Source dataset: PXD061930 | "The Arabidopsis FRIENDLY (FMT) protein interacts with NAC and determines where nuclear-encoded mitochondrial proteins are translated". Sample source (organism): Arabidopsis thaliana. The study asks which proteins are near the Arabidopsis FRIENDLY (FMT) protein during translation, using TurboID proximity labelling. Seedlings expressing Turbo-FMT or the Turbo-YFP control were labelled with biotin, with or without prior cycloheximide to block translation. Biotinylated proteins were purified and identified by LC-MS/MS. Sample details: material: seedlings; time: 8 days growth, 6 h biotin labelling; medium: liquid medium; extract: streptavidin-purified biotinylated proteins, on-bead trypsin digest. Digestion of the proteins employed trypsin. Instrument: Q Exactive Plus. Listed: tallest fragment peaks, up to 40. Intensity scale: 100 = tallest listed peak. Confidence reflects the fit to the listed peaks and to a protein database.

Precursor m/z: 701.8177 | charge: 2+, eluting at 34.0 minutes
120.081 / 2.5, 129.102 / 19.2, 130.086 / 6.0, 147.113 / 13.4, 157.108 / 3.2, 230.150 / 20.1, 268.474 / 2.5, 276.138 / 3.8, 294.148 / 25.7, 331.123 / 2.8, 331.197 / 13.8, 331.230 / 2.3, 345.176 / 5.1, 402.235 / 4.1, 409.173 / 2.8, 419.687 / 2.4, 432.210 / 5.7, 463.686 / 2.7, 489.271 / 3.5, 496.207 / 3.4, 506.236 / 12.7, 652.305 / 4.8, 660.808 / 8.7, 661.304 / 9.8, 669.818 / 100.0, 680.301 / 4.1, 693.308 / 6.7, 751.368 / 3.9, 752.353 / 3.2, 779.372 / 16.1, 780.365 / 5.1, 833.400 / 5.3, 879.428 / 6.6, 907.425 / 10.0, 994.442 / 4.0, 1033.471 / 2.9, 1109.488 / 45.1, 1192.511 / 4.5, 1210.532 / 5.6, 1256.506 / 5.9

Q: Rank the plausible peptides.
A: RFSDSSVQSDM[Oxidation]K
Confidence in the match: 0.99

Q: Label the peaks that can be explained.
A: 669.818: prec-CH4SO++, 1109.488: b10, 294.148: y2, 230.150: y2-CH4SO, 129.102: y1-H2O, 779.372: b7, 147.113: y1, 506.236: b4, 907.425: b8, 693.308: prec-NH3++, 879.428: a8, 130.086: y1-NH3, 1256.506: b11, 432.210: y4-CH4SO, 833.400: y8-CH4SO, 345.176: y3-CH4SO, 652.305: a6, 680.301: b6, 751.368: a7, 276.138: y2-H2O, 496.207: y4, 331.123: int. QSD, 409.173: y3, 120.081: immonium F

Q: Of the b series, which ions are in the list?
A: b4, b6, b7, b8, b10 and b11.

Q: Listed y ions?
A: y1, y2, y3 and y4.

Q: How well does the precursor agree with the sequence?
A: +1.0 ppm, based on a calculated m/z of 701.8170.

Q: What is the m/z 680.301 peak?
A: The m/z 680.301 peak is b6, meaning the first 6 residues (RFSDSS), charge 1+.